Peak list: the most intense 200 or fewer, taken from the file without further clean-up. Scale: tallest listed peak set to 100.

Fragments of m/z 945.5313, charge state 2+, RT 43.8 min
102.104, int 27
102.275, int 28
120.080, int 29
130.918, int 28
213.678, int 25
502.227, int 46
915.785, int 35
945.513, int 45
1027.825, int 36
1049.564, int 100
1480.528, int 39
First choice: IIDC(cam)LLLPHAVLQQEK
How sure: low
Peaks accounted for: {"502.227": "b(4)", "1049.564": "y(9)"}

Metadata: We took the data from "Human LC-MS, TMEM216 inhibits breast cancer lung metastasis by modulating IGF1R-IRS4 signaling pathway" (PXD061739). Origin (species): Homo sapiens. The study examines how TMEM216 restrains breast cancer lung metastasis through IGF1R-IRS4 signaling. To find TMEM216-associated proteins, Flag-tagged TMEM216 was expressed in 293FT cells, affinity-purified, and the eluate was resolved by SDS-PAGE and analyzed by mass spectrometry. Only a single run is deposited. Experimental condition: strain: 293FT; material: cells; genotype: Flag-TMEM216 expression; treatment: Flag pull-down, bait TMEM216; extract: anti-Flag affinity eluate, SDS-PAGE gel band. Proteins were cut into peptides with trypsin. For these measurements the instrument was Q Exactive and fragmentation was done by HCD.